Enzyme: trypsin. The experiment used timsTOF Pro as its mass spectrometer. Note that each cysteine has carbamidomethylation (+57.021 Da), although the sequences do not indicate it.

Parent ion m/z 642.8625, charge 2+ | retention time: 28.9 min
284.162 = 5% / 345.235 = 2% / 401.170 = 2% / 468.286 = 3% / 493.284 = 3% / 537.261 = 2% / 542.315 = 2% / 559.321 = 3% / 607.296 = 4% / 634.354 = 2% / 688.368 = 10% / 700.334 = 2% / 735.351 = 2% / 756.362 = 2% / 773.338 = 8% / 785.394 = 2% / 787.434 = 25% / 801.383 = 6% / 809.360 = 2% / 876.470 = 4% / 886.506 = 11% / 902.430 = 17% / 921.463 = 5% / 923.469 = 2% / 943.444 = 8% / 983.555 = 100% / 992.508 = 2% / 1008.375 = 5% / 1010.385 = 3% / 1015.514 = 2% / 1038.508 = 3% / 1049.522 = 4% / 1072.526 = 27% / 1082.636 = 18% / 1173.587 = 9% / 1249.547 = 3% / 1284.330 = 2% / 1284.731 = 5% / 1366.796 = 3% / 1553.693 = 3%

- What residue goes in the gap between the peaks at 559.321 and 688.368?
  Peak-to-peak difference 129.047; matches glutamate (E), residue mass 129.043.

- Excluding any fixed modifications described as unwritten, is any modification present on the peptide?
  None to report.

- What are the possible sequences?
  TTVPVVEVDGLR - 99%

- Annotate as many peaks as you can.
  b3-H2O at 284.162; int EVDG at 401.170; y5 at 559.321; prec-NH3++ at 634.354; y6 at 688.368; y7 at 787.434; y8 at 886.506; y9 at 983.555; y10 at 1082.636; prec at 1284.731
Probable co-eluting peptide: LTGITTYFADGK, 2+, precursor 643.84. Ions: y6 at 700.334; y7 at 801.383; y8 at 902.430; y9 at 1015.514; y11 at 1173.587